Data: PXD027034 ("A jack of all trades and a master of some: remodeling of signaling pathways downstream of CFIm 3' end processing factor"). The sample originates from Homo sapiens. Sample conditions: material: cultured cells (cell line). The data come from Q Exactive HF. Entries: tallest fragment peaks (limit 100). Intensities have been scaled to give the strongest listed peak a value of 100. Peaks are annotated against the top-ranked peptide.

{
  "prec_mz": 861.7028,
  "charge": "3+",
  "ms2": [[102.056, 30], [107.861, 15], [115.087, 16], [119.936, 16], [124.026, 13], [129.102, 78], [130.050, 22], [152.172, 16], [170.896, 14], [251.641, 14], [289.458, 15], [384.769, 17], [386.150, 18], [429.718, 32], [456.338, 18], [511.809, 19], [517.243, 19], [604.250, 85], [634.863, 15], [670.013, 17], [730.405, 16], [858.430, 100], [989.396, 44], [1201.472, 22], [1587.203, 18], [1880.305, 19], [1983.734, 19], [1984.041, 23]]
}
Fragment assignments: -
Call: none found